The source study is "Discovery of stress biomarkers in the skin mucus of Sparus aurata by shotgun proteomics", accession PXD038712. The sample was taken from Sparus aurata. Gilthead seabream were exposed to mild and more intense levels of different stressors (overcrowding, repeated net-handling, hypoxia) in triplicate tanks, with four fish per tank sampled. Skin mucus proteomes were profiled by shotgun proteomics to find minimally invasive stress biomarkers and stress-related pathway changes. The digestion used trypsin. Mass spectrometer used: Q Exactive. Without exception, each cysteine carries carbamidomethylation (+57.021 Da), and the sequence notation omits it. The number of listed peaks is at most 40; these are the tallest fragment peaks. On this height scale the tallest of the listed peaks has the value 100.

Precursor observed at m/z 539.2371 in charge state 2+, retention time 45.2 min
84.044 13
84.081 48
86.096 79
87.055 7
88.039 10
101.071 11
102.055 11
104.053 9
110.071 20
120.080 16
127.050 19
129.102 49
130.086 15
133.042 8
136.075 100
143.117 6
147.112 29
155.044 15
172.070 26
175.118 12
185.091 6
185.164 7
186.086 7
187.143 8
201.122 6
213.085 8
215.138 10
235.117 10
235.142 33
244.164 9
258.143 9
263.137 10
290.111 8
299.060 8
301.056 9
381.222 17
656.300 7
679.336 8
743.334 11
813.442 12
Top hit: GNYSSFM(ox)QK (0.99)
Modifications: oxidation on M7 | Formula: C46H68N12O16S | Precursor mass error: -0.0 ppm | Bond coverage: 4 of 8 | From protein: glutamine--fructose-6-phosphate transaminase (isomerizing) (GFPT1, A0A671UHW3) | Position in protein: 310-318 | Organism: Sparus aurata | Precursor neutral mass: 1076.460 Da | Residues whose order the peaks leave open: G1-N2, S5-Q8
Labelled peaks:
* 84.044 = immonium Q-NH3
* 84.081 = immonium K-NH3
* 87.055 = immonium N
* 101.071 = immonium Q
* 104.053 = immonium M
* 120.080 = immonium F
* 129.102 = y1-H2O
* 130.086 = y1-NH3
* 136.075 = immonium Y
* 147.112 = y1
* 155.044 = b2-NH3
* 172.070 = b2
* 258.143 = y2-NH3
* 656.300 = y5
* 743.334 = y6